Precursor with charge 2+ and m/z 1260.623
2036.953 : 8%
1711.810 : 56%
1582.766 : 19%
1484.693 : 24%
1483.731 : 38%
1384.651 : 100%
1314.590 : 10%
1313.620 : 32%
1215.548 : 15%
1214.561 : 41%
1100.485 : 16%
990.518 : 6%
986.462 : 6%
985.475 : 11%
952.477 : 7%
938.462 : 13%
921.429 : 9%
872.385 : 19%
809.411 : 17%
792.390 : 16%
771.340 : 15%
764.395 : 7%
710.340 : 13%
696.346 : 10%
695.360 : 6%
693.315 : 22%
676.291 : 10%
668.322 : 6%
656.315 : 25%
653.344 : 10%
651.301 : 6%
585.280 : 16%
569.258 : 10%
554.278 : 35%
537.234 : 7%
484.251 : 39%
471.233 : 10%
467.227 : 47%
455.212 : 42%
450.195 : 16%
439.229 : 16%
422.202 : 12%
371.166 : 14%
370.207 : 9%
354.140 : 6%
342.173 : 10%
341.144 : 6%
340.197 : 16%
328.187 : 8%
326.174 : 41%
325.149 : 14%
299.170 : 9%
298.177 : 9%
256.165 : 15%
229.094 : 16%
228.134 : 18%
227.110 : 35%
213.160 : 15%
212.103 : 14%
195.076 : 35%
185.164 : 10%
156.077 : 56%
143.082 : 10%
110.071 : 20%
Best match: AALNNPEVEVVAVNDLTDANMLAH, probability 99%
Modified residues: none
Intensity explained: 73%
Cleavages seen: 21 of 23
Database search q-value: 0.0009
Protein: Glyceraldehyde-3-phosphate dehydrogenase 1 (gapA, P09124)
Residues: 20-43
Order not shown by the fragments: P6-E7
Labelled peaks: {"imm H": 110.071, "b(2)": 143.082, "y(1)": 156.077, "internal-NP": 212.103, "y(2)": 227.110, "internal-LN": 228.134, "internal-NN": 229.094, "b(3)": 256.165, "internal-ALN": 299.170, "internal-VEV": 328.187, "y(3)": 340.197, "internal-NPE": 341.144, "b(4)": 370.207, "internal-LNNP": 439.229, "internal-PEVE": 455.212, "b(5)-NH3": 467.227, "y(4)": 471.233, "b(5)": 484.251, "internal-PEVEV": 554.278, "y(5)": 585.280, "y(6)": 656.315, "b(7)-NH3": 693.315, "b(7)": 710.340, "y(7)": 771.340, "b(8)-NH3": 792.390, "b(8)": 809.411, "y(8)": 872.385, "b(9)-NH3": 921.429, "b(9)": 938.462, "y(9)": 985.475, "y(10)": 1100.485, "y(11)": 1214.561, "y(12)": 1313.620, "y(13)": 1384.651, "y(14)": 1483.731, "y(15)": 1582.766, "y(16)": 1711.810}

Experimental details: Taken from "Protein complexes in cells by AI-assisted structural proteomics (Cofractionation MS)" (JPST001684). The sample comes from Bacillus subtilis subsp. subtilis str. 168. Sample conditions: strain: 168. Proteins were cut into peptides with trypsin. The instrument used was Q Exactive.